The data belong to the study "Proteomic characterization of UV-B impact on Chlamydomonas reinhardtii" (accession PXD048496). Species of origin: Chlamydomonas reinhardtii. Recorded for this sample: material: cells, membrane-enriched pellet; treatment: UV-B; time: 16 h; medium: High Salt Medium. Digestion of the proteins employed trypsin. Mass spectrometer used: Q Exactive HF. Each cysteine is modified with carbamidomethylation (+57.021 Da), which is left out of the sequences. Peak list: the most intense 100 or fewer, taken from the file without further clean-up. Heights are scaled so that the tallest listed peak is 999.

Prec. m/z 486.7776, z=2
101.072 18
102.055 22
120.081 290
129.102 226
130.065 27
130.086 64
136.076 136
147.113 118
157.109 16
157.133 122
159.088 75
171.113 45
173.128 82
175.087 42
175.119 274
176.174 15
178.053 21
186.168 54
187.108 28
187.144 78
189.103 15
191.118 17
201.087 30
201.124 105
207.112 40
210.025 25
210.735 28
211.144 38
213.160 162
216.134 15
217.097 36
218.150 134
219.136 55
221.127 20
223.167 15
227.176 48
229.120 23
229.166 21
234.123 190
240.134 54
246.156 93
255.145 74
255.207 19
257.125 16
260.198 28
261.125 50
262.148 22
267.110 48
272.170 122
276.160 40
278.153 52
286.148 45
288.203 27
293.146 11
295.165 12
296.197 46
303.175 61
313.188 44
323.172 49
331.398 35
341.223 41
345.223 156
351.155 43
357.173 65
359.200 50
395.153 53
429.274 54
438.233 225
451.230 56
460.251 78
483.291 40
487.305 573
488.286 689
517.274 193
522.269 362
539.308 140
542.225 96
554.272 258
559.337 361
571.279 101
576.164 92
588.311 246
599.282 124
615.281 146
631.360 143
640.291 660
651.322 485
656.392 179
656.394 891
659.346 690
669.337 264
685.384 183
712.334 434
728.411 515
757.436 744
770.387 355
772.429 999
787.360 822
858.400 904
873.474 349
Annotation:
175.119 → y1
345.223 → y3
460.251 → y4
588.311 → y5
659.346 → y6
772.429 → y7
873.474 → y8
201.124 → b2
157.109 → y1-H2O
571.279 → y5-NH3
286.148 → y5-NH3^2+
296.197 → b3-H2O
173.128 → a2
313.188 → internal LAQ
101.072 → Q immonium
Best hit: VTLAQDLGR, probability 99%
Calculated mass: 971.5400 Da; Precursor mass error: +0.7 ppm; Share of listed intensity explained: 20%; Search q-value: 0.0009; From protein: Brix domain-containing protein (CHLRE_10g450879v5, A0A2K3DB62); Residues: 246-254; Precursor neutral mass: 971.541 Da; Order not shown by the fragments: L7-G8